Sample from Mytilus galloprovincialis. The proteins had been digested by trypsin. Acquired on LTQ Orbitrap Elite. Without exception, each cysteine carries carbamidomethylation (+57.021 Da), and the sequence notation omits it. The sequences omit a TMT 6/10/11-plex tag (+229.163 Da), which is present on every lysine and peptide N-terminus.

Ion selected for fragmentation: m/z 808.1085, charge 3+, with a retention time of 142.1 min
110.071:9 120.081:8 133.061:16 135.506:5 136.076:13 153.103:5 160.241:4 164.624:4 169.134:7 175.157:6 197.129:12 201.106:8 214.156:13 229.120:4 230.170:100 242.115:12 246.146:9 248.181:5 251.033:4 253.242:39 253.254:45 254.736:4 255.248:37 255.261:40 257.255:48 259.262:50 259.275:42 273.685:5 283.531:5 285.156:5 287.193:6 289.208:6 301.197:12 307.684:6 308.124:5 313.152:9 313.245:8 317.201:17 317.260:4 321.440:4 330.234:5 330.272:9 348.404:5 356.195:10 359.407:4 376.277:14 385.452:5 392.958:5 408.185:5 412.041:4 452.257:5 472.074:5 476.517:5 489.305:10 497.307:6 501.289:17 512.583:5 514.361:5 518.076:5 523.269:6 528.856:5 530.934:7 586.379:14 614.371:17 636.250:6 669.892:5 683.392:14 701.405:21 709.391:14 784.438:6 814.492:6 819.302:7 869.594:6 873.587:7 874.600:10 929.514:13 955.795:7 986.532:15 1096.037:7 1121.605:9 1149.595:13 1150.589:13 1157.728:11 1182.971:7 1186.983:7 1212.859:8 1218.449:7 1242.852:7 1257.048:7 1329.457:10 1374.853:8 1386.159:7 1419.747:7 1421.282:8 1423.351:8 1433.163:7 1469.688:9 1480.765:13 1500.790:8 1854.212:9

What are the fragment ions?
133.061 is y1 +N, 246.146 is y2 +I, 317.201 is b1 +S, 501.289 is b3 +PS, 614.371 is b4 +L, 701.405 is b5 +S, 814.492 is b6 +L, 929.514 is b7 +D, 986.532 is b8 +G, 1149.595 is b9 +Y, 229.120 is y2-NH3, 356.195 is y3-H2O, 1419.747 is y11-NH3, 683.392 is b5-H2O, 289.208 is a1, 586.379 is a4, 1121.605 is a9, 136.076 is imm Y, 230.170 is cleaved tag, 1150.589 is b9 iso1

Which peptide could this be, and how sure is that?
SPSLSLDGYMKPSGAVQIN, near certain

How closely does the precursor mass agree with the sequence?
Theoretical m/z = 808.1066, thus error = +2.4 ppm.